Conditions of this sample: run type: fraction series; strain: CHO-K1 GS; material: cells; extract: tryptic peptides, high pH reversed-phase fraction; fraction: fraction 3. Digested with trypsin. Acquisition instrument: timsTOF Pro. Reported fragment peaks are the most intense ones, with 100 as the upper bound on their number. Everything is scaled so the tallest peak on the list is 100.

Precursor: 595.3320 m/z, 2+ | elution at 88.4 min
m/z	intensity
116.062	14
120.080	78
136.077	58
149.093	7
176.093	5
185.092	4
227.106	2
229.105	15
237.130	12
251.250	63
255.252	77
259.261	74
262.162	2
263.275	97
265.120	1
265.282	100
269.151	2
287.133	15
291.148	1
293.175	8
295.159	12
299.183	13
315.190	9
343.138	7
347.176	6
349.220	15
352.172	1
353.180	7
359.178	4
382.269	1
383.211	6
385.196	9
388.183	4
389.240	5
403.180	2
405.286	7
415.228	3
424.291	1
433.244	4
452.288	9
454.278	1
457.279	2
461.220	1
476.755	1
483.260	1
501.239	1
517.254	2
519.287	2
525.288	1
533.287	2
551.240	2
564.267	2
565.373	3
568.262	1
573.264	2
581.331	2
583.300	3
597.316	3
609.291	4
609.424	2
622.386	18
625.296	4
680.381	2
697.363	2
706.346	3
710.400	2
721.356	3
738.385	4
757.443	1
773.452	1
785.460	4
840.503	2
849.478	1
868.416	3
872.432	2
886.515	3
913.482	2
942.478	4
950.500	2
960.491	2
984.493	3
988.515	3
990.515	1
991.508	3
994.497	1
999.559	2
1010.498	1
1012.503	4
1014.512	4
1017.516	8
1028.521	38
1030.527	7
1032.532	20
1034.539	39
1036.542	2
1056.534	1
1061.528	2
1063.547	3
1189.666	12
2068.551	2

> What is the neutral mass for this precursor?
With 1.00728 as the proton mass, (m/z − 1.00728) × 2 = 1188.649 Da.

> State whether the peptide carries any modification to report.
Yes - a TMTpro tag on the N-terminus.

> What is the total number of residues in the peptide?
Residue count: 7.

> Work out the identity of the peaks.
y5 = 625.30, y6 +L = 738.39, b1 +[TMTpro]-F = 452.29, b2 +L = 565.37, b3 +G = 622.39, b4 +Y = 785.46, b5 +T = 886.52, y2-NH3 = 287.13, y3-NH3 = 388.18, y4-NH3 = 551.24, y6-NH3 = 721.36, a1 = 424.29, prec = 1189.67, imm F = 120.08, imm Y = 136.08

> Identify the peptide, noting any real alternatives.
[TMTpro]-FLGYTER [0.98]

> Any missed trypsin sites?
Count: 0.